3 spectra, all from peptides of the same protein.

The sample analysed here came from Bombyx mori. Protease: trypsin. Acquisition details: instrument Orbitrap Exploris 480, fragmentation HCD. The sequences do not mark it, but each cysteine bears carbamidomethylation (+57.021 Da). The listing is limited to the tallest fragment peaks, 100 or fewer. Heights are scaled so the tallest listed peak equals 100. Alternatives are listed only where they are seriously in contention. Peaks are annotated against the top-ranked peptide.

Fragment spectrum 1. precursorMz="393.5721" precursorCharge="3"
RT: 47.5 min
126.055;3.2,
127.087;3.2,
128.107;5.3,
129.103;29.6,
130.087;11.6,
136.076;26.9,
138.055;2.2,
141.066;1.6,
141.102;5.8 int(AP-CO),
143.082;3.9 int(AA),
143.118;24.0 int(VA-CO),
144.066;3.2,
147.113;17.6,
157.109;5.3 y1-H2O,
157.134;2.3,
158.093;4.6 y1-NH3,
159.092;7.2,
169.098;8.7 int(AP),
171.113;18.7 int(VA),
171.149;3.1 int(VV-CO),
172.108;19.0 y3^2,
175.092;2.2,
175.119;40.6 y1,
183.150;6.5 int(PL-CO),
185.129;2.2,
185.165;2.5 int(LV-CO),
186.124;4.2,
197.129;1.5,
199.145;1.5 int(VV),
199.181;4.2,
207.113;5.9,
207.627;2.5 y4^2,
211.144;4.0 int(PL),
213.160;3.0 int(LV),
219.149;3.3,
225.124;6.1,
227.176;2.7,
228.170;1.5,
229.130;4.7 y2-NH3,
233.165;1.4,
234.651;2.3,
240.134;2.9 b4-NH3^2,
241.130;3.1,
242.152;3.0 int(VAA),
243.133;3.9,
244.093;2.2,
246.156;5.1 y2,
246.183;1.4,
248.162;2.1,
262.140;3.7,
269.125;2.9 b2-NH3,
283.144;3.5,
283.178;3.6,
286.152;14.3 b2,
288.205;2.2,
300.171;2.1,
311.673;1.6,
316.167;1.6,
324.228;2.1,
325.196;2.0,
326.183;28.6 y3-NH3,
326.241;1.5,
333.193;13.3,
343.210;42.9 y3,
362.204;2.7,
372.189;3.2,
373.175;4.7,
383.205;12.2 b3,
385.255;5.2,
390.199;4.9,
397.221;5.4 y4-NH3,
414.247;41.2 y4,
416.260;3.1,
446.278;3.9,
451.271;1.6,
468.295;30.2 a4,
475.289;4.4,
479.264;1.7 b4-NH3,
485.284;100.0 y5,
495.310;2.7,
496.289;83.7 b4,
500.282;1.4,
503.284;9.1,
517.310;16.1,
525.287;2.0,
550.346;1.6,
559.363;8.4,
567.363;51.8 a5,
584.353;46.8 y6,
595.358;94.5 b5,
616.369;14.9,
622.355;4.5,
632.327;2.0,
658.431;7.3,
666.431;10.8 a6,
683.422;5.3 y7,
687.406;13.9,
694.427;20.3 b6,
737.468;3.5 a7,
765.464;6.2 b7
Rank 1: REPLVVAAPAR
Match probability: 0.99
Other contenders: none

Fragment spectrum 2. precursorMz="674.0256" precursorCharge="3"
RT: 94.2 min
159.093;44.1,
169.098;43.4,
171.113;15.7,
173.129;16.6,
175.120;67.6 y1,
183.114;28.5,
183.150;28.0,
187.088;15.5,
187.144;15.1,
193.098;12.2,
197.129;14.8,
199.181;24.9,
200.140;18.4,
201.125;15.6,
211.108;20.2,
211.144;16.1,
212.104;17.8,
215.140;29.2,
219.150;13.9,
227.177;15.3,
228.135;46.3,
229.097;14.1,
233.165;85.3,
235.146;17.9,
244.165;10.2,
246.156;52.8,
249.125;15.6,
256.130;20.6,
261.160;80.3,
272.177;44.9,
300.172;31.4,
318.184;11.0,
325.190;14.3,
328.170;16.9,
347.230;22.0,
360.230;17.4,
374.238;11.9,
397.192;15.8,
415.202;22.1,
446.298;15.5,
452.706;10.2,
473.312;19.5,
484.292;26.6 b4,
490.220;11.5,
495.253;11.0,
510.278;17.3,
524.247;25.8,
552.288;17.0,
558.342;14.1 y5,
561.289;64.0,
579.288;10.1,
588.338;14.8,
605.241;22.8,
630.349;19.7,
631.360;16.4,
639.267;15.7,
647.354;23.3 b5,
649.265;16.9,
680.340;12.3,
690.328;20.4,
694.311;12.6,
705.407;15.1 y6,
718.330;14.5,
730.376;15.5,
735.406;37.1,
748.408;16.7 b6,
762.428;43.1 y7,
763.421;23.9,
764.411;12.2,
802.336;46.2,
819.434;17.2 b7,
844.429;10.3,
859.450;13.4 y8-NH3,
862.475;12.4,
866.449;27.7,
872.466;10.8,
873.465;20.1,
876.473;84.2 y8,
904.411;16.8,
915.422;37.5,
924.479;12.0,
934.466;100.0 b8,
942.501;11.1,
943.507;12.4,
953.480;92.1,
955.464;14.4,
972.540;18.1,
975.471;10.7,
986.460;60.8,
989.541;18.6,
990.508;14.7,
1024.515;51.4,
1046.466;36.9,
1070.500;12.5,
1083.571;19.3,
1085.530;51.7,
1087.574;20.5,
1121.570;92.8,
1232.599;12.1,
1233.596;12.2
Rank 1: RIVDYTADPLNGFNAVVR
Match probability: 0.99
Other contenders: none
Looks chimeric with: INPASMFDVQVK, 2+, precursor 674.85. Ions: b2 (228.135), b3 (325.190), y4 (473.312), y5 (588.338), y6 (735.406), y7 (866.449), y8 (953.480), b9 (975.471), y9 (1024.515), y10 (1121.570)

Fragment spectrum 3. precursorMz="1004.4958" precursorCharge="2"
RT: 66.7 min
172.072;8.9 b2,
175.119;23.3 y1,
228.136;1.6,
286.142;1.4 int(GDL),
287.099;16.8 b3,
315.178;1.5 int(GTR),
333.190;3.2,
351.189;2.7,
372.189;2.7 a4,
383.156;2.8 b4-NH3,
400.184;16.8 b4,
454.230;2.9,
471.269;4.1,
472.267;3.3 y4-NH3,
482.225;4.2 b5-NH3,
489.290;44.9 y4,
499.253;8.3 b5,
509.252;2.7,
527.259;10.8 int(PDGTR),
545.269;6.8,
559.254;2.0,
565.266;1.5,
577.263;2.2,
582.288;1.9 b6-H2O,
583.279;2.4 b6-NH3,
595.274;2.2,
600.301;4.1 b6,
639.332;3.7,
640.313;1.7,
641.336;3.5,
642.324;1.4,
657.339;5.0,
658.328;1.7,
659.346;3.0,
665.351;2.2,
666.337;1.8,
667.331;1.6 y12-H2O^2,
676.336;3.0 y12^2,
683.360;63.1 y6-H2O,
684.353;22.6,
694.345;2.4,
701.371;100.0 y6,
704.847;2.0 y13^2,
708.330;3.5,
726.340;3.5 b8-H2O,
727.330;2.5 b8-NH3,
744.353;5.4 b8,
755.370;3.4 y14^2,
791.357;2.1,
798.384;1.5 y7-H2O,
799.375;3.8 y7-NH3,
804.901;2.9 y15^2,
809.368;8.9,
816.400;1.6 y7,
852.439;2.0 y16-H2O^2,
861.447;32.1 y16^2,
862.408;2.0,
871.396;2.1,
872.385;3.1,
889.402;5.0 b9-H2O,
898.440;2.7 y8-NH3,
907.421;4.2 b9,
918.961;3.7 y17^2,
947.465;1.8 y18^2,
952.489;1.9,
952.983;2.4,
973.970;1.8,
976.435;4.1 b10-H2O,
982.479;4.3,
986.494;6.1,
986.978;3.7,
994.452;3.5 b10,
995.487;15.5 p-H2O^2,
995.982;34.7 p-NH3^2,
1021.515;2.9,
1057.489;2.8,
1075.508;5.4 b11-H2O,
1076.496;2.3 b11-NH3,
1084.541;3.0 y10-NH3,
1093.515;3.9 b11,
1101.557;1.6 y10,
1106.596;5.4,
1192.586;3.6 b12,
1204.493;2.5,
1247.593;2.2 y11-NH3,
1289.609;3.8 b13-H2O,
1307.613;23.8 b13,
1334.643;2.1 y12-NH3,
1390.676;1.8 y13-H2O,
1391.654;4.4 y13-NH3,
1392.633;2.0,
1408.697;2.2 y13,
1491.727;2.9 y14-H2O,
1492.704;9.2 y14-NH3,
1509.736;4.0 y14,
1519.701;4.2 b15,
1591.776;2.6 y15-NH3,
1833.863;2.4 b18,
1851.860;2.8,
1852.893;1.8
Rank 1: NGDLVTGSYSVVDPDGTRR
Match probability: 0.99
Other contenders: none

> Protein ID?
Larval cuticle protein (100101156, Q2F5V5).

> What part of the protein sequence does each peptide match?
NGDLVTGSYSVVDPDGTRR (56-74), RIVDYTADPLNGFNAVVR (74-91), REPLVVAAPAR (92-102).

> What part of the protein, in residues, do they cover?
47 of 155 residues covered (30%).